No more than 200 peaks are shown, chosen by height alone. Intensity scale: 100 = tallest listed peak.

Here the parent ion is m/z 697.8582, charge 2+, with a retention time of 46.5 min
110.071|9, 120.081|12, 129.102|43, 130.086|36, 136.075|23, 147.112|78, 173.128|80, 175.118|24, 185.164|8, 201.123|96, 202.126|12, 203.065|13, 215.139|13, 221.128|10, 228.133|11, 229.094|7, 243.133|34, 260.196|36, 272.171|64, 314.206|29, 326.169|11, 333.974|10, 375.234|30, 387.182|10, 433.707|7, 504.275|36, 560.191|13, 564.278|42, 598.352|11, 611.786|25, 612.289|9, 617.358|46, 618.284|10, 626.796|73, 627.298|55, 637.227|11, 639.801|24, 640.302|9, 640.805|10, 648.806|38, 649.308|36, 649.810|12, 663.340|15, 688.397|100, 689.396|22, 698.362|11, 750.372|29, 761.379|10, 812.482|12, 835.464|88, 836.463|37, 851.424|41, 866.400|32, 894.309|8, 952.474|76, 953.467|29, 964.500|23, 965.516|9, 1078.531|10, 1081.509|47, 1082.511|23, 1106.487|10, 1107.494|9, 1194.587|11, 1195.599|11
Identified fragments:
- Y immonium, 136.08
- a2, 173.13
- y1, 175.12
- b2, 201.12
- b2 13C, 202.13
- y2, 272.17
- b3, 314.21
- y4, 564.28
- y5, 663.34
- y6, 750.37
- y7, 851.42
- y8, 952.47
- y9, 1081.51
- y9 13C, 1082.51
- y10, 1194.59
- y10 13C, 1195.60
Peptide call: SLLETTSVYEPR
Match confidence: 90%
Error: -5.1 ppm | Matched intensity: 34% | Organism: Saccharomyces cerevisiae

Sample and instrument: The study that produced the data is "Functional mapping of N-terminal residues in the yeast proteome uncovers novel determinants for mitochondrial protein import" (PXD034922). The origin of the sample is Saccharomyces cerevisiae. Experimental condition: strain: BY4741; material: cells; genotype: ARD1-protein A tagged; treatment: bait Ard1p (NatA); extract: IgG affinity purification of translating ribosomes (sel-TRAP). The protein sample was treated with trypsin for digestion. Note that the data were acquired on Q Exactive with HCD fragmentation.